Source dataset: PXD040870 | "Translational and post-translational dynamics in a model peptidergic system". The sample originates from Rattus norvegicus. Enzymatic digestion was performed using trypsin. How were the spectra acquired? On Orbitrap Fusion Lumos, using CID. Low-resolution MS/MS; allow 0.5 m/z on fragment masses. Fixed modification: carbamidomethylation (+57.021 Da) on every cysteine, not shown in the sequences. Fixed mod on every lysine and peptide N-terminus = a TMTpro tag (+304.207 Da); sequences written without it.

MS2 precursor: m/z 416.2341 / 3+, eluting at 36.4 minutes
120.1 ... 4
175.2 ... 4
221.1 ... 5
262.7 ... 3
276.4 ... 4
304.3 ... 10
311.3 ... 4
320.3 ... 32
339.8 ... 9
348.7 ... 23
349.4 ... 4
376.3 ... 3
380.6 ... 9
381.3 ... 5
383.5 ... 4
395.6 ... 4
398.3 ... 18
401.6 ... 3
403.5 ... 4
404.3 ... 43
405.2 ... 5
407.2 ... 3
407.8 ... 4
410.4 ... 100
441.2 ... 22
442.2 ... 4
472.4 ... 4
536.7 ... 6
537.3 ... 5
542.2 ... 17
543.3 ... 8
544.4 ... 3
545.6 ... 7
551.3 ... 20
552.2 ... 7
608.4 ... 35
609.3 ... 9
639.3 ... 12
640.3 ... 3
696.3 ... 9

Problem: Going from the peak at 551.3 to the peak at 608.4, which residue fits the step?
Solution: Difference 57.1, in line with glycine (G) (residue mass 57.0).

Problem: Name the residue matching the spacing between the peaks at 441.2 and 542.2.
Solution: With a residue mass of 101.0, threonine (T) matches the gap of 101.0.

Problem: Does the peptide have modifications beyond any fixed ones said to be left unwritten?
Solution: No, none.

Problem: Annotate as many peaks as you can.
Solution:
175.2 y1
304.3 y2
441.2 y3
221.1 y3(2+)
542.2 y4
639.3 y5
320.3 y5(2+)
696.3 y6
348.7 y6(2+)
404.3 b1
551.3 b2
608.4 b3
472.4 b6(2+)
339.8 y6-H2O(2+)
376.3 a1
410.4 precursor-H2O(3+)
120.1 imm(F)
405.2 b1 M+1
442.2 y3 M+1
543.3 y4 M+1
552.2 b2 M+1
609.3 b3 M+1
640.3 y5 M+1

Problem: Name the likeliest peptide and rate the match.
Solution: VFGPTHER (almost certain)

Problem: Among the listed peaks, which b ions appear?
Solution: b1, b2, b3 and b6.

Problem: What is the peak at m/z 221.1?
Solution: The peak at m/z 221.1 is assigned to y3(2+), which represents the last 3 residues (HER), charge 2+.

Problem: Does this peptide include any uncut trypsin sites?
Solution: None were missed.